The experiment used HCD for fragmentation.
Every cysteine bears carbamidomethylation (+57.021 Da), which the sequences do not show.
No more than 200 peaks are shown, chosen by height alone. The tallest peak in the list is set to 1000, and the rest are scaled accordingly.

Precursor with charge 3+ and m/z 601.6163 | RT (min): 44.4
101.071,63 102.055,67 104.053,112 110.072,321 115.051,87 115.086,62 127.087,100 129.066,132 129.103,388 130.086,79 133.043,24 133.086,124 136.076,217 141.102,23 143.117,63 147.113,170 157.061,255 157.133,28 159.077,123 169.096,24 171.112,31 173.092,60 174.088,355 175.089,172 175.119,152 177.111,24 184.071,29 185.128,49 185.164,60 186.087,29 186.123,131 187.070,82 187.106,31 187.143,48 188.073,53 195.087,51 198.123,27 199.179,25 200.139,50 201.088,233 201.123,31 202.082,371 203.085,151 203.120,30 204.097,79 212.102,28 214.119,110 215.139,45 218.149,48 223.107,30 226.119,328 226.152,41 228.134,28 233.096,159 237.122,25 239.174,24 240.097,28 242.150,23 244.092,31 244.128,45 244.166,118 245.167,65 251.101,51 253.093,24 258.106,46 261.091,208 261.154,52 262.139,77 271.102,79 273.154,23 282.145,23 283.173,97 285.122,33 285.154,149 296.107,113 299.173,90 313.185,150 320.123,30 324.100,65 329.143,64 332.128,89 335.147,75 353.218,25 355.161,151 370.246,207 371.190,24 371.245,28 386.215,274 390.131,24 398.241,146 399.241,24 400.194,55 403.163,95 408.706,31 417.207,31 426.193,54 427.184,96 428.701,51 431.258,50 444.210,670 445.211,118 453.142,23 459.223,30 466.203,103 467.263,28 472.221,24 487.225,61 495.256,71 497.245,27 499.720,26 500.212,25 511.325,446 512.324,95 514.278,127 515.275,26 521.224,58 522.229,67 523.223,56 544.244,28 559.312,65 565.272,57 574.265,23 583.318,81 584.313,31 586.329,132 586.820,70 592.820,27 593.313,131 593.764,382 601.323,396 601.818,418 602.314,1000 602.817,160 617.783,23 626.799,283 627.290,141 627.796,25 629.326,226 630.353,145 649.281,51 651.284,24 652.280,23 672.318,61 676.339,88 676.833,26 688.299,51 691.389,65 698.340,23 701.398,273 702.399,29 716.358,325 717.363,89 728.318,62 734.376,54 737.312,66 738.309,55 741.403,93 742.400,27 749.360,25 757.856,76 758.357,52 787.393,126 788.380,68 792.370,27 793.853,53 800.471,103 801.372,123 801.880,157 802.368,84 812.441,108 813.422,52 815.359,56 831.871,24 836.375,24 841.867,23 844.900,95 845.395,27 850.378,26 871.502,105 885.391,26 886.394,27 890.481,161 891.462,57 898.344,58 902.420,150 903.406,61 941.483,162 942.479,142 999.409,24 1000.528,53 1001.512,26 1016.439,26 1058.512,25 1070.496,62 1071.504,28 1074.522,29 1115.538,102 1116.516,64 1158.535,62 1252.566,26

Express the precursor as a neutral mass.
That works out to 1801.827 Da: (m/z − 1.00728) × 3.

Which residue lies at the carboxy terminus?
The residue is alanine (A).

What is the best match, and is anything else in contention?
NSSYVHGGVDASGKPQEA
Match confidence: very strong, 99%

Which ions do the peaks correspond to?
101.071 -> imm Q | 102.055 -> imm E | 110.072 -> imm H | 136.076 -> imm Y | 174.088 -> a2 | 184.071 -> b2-H2O | 201.088 -> y2-H2O | 202.082 -> b2 | 214.119 -> internal GGV | 271.102 -> b3-H2O | 273.154 -> internal SGK | 329.143 -> y3-H2O | 355.161 -> internal PQE | 426.193 -> y4-H2O | 427.184 -> y4-NH3 | 444.210 -> y4 | 445.211 -> y4 isotope | 499.720 -> b10-H2O^2+ | 500.212 -> b10-NH3^2+ | 544.244 -> b11^2+ | 626.799 -> y13^2+ | 629.326 -> y6 | 676.339 -> y14^2+ | 688.299 -> b6 | 698.340 -> y7-H2O | 716.358 -> y7 | 717.363 -> y7 isotope | 749.360 -> y15-NH3^2+ | 757.856 -> y15^2+ | 758.357 -> y15^2+ isotope | 787.393 -> y8 | 792.370 -> y16-H2O^2+ | 801.372 -> y16^2+ | 801.880 -> y16^2+ isotope | 836.375 -> y17-NH3^2+ | 844.900 -> y17^2+ | 845.395 -> y17^2+ isotope | 885.391 -> y9-NH3 | 886.394 -> y9-NH3 isotope | 902.420 -> y9 | 999.409 -> b10-NH3 | 1016.439 -> b10 | 1058.512 -> y11 | 1115.538 -> y12

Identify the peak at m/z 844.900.
The peak at m/z 844.900 belongs to y17^2+, i.e. the last 17 residues (SSYVHGGVDASGKPQEA), charge 2+.

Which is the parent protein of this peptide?
Ras GTPase-activating protein-binding protein 2 (G3BP2, Q9UN86), residues 37 to 54.

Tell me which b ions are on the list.
b2, b6, b10 and b11.